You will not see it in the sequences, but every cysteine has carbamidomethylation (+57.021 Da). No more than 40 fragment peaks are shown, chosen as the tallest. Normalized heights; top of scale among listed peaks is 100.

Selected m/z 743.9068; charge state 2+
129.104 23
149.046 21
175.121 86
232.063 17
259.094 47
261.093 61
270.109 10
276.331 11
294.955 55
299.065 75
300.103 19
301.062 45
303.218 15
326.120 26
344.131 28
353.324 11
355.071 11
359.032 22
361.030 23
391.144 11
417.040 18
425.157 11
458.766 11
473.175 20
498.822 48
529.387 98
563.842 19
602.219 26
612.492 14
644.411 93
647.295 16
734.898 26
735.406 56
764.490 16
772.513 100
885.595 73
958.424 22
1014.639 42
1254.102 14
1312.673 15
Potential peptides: {"[Gln->pyro-Glu]-QTMEELKDLLKR": 0.99}
Elemental formula: C64H111N17O21S; Calculated mass: 1485.7861 Da; Precursor error: +8.7 ppm; Explained intensity: 60%; Source protein: Hepatocyte growth factor-regulated tyrosine kinase substrate (HGS, O14964); Species: Homo sapiens; Neutral mass: 1485.799 Da
Annotation:
129.104 23 none
149.046 21 none
175.121 86 y(1)
232.063 17 none
259.094 47 EE internal
261.093 61 ME internal
270.109 10 none
276.331 11 none
294.955 55 none
299.065 75 none
300.103 19 none
301.062 45 none
303.218 15 y(2)
326.120 26 b(3)-H2O
344.131 28 b(3)
353.324 11 none
355.071 11 none
359.032 22 none
361.030 23 none
391.144 11 none
417.040 18 none
425.157 11 none
458.766 11 none
473.175 20 b(4)
498.822 48 y(8)-H2O++
529.387 98 y(4)
563.842 19 none
602.219 26 b(5)
612.492 14 none
644.411 93 y(5)
647.295 16 none
734.898 26 precursor-H2O++
735.406 56 none
764.490 16 none
772.513 100 y(6)
885.595 73 y(7)
958.424 22 b(8)
1014.639 42 y(8)
1254.102 14 none
1312.673 15 none

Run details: Sample source (organism): Homo sapiens. The digest was prepared with trypsin. The experiment used HCD for fragmentation.